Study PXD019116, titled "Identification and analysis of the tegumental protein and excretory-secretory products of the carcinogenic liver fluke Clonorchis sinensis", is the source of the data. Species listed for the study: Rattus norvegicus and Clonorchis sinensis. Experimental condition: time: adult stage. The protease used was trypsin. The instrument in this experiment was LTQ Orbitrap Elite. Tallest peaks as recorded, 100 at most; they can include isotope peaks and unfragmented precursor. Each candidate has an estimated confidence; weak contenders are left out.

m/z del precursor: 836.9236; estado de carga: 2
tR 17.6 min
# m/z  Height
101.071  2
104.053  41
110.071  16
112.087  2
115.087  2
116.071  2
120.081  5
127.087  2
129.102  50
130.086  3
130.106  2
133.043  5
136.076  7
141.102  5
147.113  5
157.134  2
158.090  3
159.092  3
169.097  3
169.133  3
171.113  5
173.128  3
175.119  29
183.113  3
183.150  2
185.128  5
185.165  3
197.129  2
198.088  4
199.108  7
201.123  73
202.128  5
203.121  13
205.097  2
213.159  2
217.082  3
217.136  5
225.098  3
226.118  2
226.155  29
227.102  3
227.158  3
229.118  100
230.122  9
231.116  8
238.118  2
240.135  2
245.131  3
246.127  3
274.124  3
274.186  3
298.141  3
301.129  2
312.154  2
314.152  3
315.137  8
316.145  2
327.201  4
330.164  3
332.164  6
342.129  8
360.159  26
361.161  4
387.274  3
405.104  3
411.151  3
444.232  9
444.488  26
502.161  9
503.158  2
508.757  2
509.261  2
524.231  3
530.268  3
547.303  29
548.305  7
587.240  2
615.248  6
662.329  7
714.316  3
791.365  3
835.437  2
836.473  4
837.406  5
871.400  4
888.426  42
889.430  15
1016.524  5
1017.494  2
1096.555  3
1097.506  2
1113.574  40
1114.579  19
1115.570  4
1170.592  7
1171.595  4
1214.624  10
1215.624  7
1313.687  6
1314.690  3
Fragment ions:
175.119 y1
274.186 y2
387.274 y3
547.303 y4
662.329 y5
791.365 y6
888.426 y7
1016.524 y8
1113.574 y9
1214.624 y10
1313.687 y11
229.118 b2
360.159 b3
158.090 y1-NH3
871.400 y7-NH3
1096.555 y9-NH3
201.123 a2
332.164 a3
171.113 int TP-CO
185.165 int IV-CO
199.108 int TP
203.121 int MV-CO
213.159 int IV
217.136 int LM-CO
226.155 int PK
227.102 int PE
231.116 int MV
245.131 int LM
246.127 int C(cam)I-CO
274.124 int C(cam)I
327.201 int TPK
342.129 int PED
502.161 int PEDC(cam)
615.248 int PEDC(cam)I
714.316 int PEDC(cam)IV
104.053 imm(M)
112.087 imm(R-NH3)
133.043 imm(C(cam))
202.128 a2 13C
227.158 int PK 13C
230.122 b2 13C
361.161 b3 13C
548.305 y4 13C
889.430 y7 13C
1114.579 y9 13C
1215.624 y10 13C
1314.690 y11 13C
Rank 1: DLMVTPKPEDC(cam)IVR
Est. probability: 0.99
Share of listed intensity explained: 71%; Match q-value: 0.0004; Observed mass: 1671.833 Da; Residues whose order the peaks leave open: D1-L2